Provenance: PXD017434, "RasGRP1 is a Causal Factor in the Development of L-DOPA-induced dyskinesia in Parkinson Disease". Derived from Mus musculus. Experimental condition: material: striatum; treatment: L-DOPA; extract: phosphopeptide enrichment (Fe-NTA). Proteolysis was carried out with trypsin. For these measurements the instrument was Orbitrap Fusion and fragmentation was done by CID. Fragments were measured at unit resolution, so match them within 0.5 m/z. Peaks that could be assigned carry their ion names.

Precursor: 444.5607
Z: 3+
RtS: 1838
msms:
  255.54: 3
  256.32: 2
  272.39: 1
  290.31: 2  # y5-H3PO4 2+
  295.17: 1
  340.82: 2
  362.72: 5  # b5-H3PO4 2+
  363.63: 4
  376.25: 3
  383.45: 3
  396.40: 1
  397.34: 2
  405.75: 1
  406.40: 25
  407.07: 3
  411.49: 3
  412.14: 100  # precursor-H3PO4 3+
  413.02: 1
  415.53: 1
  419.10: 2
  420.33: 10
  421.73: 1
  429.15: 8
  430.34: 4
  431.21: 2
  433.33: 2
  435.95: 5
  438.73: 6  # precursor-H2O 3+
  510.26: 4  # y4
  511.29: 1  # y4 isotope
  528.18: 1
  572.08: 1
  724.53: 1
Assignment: (tmt)-SLPQS(ph)PTHR (85%); (tmt)-S(ph)LPQSPTHR (15%)
The fragments leave the site open.
Modified residues: a TMT 6/10/11-plex tag on the N-terminus and phosphorylation on S5
Theoretical neutral mass: 1330.6598 Da
Precursor mass error: +0.4 ppm
Intensity explained: 56%
Bond coverage: 1 of 8
Source protein: Caskin-1 (Caskin1, Q6P9K8)
Residues: 824-832
Organism: Mus musculus
Precursor neutral mass: 1330.660 Da